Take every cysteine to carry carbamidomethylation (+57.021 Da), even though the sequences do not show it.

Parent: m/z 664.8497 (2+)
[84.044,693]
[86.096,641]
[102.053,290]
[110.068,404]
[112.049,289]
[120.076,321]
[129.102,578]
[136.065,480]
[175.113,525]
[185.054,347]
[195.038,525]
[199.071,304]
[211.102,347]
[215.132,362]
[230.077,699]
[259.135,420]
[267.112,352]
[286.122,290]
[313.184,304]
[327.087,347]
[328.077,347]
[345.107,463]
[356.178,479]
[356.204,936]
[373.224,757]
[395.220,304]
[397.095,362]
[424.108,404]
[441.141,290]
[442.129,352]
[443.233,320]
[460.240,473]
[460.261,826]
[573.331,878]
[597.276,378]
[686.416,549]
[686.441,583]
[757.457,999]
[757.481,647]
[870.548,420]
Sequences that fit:
#1 DNDNLALISPTR: 99%
Formula: C55H93N17O21
Precursor mass error: +8.8 ppm
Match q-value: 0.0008
From protein: Methionine--tRNA ligase (metG, Q9ZKG9)
Species: Helicobacter pylori
Neutral mass: 1327.685 Da
Residues the ladder does not order: D1-N2, P10-T11
Explained peaks: 86.096 -> immonium L/I, 175.113 -> y1+, 230.077 -> b2+, 259.135 -> y2-NH3+, 327.087 -> b3-H2O+, 328.077 -> b3-NH3+, 345.107 -> b3+, 356.204 -> y3-NH3+, 373.224 -> y3+, 441.141 -> b4-H2O+, 442.129 -> b4-NH3+, 443.233 -> y4-NH3+, 460.261 -> y4+, 573.331 -> y5+, 686.416 -> y6+, 757.457 -> y7+, 870.548 -> y8+

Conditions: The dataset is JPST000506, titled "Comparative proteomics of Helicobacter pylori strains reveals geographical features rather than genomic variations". Conditions of this sample: organism: Helicobacter pylori. Protein cleavage by trypsin.